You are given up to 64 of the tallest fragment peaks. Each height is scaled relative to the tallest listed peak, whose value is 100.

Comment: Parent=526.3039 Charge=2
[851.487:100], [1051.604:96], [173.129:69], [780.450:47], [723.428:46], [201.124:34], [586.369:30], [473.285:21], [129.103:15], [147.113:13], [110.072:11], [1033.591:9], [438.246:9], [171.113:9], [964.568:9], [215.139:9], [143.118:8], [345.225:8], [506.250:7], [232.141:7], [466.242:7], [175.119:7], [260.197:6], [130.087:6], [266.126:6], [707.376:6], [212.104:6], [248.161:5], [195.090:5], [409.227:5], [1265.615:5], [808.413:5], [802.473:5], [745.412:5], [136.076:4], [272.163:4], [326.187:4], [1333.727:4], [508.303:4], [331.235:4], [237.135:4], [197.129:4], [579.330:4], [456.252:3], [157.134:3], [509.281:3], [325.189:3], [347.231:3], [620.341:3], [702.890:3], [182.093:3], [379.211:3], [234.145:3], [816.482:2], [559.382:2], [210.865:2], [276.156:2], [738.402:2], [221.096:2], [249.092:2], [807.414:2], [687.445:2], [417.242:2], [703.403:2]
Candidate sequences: {"TLQHVQGLR": "90%"}
Modifications: none
Monoisotopic mass: 1050.5934 Da
Bond coverage: 4 of 8
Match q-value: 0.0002
Annotation: 175.119 is y1; 345.225 is y3; 473.285 is y4; 215.139 is b2; 579.330 is b5; 456.252 is y4-NH3; 197.129 is b2-H2O; 325.189 is b3-H2O; 1051.604 is parent; 110.072 is imm(H)

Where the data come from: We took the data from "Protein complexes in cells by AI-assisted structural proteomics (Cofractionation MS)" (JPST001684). The specimen is from Bacillus subtilis subsp. subtilis str. 168. The digest was prepared with trypsin. Acquisition was done on Q Exactive.